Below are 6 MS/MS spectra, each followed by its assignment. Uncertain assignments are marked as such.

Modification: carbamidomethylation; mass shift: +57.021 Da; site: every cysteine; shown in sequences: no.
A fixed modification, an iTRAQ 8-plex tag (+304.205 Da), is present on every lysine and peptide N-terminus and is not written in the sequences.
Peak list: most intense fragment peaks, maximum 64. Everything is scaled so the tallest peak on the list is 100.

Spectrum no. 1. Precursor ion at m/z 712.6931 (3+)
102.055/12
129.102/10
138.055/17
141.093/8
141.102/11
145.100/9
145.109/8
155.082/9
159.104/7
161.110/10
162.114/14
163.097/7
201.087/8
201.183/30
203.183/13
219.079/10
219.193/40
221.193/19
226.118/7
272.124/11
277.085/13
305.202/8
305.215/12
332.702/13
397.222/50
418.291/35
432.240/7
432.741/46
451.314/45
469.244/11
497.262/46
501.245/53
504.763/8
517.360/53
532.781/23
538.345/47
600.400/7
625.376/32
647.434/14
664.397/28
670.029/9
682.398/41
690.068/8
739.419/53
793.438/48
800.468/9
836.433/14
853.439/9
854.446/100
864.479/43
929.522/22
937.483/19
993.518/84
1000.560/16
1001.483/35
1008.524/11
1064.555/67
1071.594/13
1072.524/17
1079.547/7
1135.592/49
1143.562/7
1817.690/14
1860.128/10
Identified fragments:
y1 451.314
y2 538.345
y3 625.376
y4 682.398
y5 739.419
y6 854.446
y7 1001.483
y7 2+ 501.245
y8 1072.524
y9 1143.562
b1 418.291
b2 517.360
b3 664.397
b4 793.438
b5 864.479
b6 993.518
b7 1064.555
b8 1135.592
y4-H2O 2+ 332.702
y6-H2O 836.433
y7-CH4SO 937.483
y7-CH4SO 2+ 469.244
y8-CH4SO 1008.524
y9-CH4SO 1079.547
b3-CH4SO 600.400
b5-CH4SO 800.468
b6-CH4SO 929.522
b7-CH4SO 1000.560
b8-CH4SO 1071.594
internal-EA 201.087
internal-AM[+15.9949] 219.079
internal-AEA 272.124
internal-M[+15.9949]E 277.085
immonium E 102.055
tag ion 305.215
Candidates, best first: {"LVM[+15.9949]EAEAAM[+15.9949]N[+0.9840]GGSSK": "probable, 90%"}
Cleavages seen: 14 of 14 | Measured neutral mass: 2135.057 Da

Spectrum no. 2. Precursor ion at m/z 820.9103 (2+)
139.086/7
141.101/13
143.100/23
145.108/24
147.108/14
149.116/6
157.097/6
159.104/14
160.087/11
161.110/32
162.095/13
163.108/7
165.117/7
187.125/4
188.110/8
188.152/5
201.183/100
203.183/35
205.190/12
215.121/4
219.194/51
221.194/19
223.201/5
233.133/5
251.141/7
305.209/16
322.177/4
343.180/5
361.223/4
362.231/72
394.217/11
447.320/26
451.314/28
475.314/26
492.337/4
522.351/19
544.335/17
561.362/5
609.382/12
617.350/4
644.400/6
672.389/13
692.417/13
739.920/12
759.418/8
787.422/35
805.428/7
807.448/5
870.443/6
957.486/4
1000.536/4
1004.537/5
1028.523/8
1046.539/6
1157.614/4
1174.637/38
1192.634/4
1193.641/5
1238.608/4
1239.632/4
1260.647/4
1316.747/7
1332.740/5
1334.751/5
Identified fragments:
y1 451.314
y2 522.351
y3 609.382
b1 362.231
b2 475.314
y4-CH4SO 692.417
y5-CH4SO 807.448
b3-H3PO4 544.335
b4-H3PO4 672.389
b5-H3PO4 787.422
a2 447.320
tag ion 305.209
Candidates, best first: {"GLS[+79.9663]QDM[+15.9949]SAK": "confident, 98%"}
Cleavages seen: 5 of 8 | Measured neutral mass: 1639.806 Da

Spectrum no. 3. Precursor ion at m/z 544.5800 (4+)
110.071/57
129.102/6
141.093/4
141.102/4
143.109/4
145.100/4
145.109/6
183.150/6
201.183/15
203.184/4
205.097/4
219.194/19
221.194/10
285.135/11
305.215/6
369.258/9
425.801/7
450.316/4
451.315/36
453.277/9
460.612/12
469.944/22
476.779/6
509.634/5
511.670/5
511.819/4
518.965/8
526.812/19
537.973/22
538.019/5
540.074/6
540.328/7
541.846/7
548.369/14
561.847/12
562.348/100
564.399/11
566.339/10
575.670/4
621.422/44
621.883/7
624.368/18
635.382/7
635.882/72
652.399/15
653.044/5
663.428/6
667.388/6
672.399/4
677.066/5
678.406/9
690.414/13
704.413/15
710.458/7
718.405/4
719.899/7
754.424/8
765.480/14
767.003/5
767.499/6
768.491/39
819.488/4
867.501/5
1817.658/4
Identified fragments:
y1 451.315
y2 564.399
y3 621.422
y4 768.491
y5 2+ 453.277
y6 2+ 526.812
y10 2+ 719.899
b1 2+ 369.258
b2 2+ 425.801
b5 2+ 562.348
b6 2+ 635.882
b7 2+ 704.413
b7 3+ 469.944
b8 3+ 518.965
b9 3+ 537.973
b10 3+ 575.670
p-H2O 4+ 540.074
p-NH3 4+ 540.328
internal-FG 205.097
internal-FH 285.135
immonium H 110.071
tag ion 305.215
Candidates, best first: {"KLTGDFHFGLK": "confident, 99%"}
Cleavages seen: 8 of 10 | Measured neutral mass: 2174.291 Da

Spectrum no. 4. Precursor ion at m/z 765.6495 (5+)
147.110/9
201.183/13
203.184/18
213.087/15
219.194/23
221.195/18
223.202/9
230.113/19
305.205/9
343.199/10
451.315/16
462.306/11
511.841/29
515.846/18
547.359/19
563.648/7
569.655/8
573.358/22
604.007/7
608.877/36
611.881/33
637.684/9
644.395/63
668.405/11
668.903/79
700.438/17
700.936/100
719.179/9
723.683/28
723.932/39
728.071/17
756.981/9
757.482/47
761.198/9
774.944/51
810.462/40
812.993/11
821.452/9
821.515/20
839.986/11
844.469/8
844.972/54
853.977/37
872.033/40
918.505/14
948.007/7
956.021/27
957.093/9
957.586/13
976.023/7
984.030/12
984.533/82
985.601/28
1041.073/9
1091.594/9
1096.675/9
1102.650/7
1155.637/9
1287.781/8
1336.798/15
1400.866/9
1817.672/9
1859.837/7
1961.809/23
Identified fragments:
y1 451.315
y3 2+ 515.846
y4 2+ 573.358
y5 2+ 608.877
y6 1287.781
y6 2+ 644.395
y7 1400.866
y7 2+ 700.936
y8 2+ 757.482
y9 2+ 821.515
y10 2+ 872.033
y12 2+ 957.093
y13 2+ 985.601
y15 2+ 1102.650
b3 2+ 462.306
b4 2+ 511.841
b5 2+ 547.359
b6 2+ 611.881
b7 1336.798
b7 2+ 668.903
b9 2+ 774.944
b10 2+ 810.462
b11 2+ 853.977
b13 2+ 956.021
b14 2+ 984.533
b15 2+ 1041.073
b16 2+ 1091.594
b17 2+ 1155.637
y9-NH3 2+ 812.993
b11-H2O 2+ 844.972
b12-H2O 2+ 918.505
b14-NH3 2+ 976.023
internal-PD 213.087
internal-TQ 230.113
internal-ITQ 343.199
y12 2+ isotope 957.586
Candidates, best first: {"SKVVAENPDASFGGITQIIAADFKK as its M+1 isotope": "confident, 99%"}
Cleavages seen: 20 of 24 | Measured neutral mass: 3823.211 Da (M+1 peak)

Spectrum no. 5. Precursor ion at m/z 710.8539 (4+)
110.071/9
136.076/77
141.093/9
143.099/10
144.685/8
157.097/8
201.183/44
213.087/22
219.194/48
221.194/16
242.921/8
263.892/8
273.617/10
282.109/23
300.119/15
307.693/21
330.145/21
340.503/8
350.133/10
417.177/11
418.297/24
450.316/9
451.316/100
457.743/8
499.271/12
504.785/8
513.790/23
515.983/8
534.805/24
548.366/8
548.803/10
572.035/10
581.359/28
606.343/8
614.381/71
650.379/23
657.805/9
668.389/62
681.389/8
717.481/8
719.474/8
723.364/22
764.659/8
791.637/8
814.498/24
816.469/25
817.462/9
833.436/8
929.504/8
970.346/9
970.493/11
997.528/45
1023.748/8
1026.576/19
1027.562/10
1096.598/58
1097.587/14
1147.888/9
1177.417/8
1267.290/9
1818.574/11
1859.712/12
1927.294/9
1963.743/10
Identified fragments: -
Candidates, best first: no reliable match
Measured neutral mass: 2839.386 Da

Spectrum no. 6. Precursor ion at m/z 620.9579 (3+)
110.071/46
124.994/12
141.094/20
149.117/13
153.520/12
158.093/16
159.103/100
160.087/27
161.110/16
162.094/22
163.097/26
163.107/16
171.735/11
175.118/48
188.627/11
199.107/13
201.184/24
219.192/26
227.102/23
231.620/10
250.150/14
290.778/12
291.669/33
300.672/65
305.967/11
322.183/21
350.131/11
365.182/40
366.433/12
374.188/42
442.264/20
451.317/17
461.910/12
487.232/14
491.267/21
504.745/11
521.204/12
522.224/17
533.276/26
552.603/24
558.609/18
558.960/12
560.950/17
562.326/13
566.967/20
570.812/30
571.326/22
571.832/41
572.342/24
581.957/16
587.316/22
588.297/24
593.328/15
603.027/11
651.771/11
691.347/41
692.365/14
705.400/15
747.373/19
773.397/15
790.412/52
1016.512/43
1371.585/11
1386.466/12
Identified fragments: -
Candidates, best first: no reliable match
Measured neutral mass: 1859.852 Da

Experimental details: Species of origin: Phaeodactylum tricornutum. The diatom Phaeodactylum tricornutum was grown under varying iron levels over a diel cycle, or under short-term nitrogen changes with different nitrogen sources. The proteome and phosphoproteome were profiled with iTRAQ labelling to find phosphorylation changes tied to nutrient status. The spectra were recorded on LTQ Orbitrap Velos.